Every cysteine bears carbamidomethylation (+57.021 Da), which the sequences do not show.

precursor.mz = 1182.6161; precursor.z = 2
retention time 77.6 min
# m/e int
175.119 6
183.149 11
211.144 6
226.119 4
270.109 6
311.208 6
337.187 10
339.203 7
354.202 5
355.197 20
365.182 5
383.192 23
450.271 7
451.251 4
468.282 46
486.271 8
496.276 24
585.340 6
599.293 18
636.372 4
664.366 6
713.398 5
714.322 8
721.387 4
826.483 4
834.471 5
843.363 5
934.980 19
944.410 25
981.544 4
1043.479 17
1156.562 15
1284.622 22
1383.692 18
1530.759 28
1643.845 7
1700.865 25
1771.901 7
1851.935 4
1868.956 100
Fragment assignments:
175.119 → y1
183.149 → internal PI-28
211.144 → internal PI
226.119 → internal PAG
270.109 → internal N(+0.98)GP
339.203 → internal IPAG
355.197 → a4
365.182 → b4-18
383.192 → b4
468.282 → a5
486.271 → internal PAGLF
496.276 → b5
585.340 → internal PAGLFV
599.293 → y4
636.372 → a7
664.366 → b7
714.322 → y5
721.387 → b8
834.471 → b9
843.363 → y6
934.980 → y16^2
944.410 → y7
981.544 → b10
1043.479 → y8
1156.562 → y9
1284.622 → y10
1383.692 → y11
1530.759 → y12
1643.845 → y13
1700.865 → y14
1771.901 → y15
1851.935 → y16-17
1868.956 → y16
Rank 1: LN(+0.98)GPIPAGLFVQLVTEDNYFR
Reliability: 95%
Competing matches: none close
PTMs: deamidation on N2 | Bonds covered: 15 of 20 | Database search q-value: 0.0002

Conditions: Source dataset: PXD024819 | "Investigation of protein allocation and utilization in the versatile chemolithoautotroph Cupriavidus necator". Source organism: Cupriavidus necator H16. Conditions of this sample: strain: H16 (DSM 428); genome: GCA_000009285.2; material: whole cells; setting: chemostat steady state; medium: minimal medium, ammonium limitation (fructose carbon source); dilution rate: 0.25 per hour. The protease used was trypsin. For these measurements the instrument was Q Exactive HF and fragmentation was done by HCD.